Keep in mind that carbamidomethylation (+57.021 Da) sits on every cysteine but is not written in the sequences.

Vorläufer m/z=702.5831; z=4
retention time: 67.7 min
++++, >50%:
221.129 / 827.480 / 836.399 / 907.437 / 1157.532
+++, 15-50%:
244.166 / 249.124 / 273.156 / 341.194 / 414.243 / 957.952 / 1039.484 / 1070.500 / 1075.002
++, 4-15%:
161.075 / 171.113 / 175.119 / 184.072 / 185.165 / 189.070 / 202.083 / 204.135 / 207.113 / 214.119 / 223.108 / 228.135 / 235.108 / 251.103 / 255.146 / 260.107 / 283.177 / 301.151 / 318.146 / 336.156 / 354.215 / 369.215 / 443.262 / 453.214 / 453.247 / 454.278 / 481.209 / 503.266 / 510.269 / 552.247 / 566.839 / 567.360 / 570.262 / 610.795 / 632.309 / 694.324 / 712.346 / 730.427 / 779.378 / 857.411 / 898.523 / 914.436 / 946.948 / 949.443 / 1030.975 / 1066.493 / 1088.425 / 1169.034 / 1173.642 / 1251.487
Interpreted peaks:
ion	m/z
y2 +GK	204.14
y3 +H	341.19
y4 +L	454.28
y5 +L	567.36
y6 +Y	730.43
y7 +P	827.48
y7(2+)	414.24
y8 +A	898.52
y10 +FQ	1173.64
y14(2+)	857.41
y15(2+) +N	914.44
y16(2+) +S	957.95
y17(2+) +Y	1039.48
y18(2+) +A	1075.00
y20(2+) +GM	1169.03
y22(3+) +GL	836.40
b3 +GSG	202.08
b4 +V	301.15
y16-17(2+)	949.44
y17-17(2+)	1030.98
y18-17(2+)	1066.49
b3-18	184.07
b6-18	453.25
b7-18	510.27
b9-18	712.35
a4	273.16
int. GM-28	161.08
int. GL	171.11
int. GM	189.07
int. AY-28	207.11
int. GVG	214.12
int. YS-28	223.11
int. GLG	228.14
int. AY	235.11
int. YS	251.10
int. GMA	260.11
Peptide: GSGVGLGMAYSNCQHDFQAPYLLHGK - secure
Modifications: only the fixed ones
Molecular formula: C123H183N35O37S2
Calculated monoisotopic mass: 2806.2956 Da
Precursor error: +2.8 ppm
Bond coverage: 16 of 25
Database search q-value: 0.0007
Measured neutral mass: 2806.303 Da
Termini: one end was not made by the enzyme

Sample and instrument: The material is from Cricetulus griseus. The sample: strain: CHO-K1GS (non-antibody producing); material: cell pellet; medium: CD FortiCHO with 4 mM L-glutamine; treatment: cycloheximide before harvest; dose: 100 µg/ml for 5 min; time: 96 h (exponential phase). Digestion: trypsin. Setup: Orbitrap Eclipse, HCD.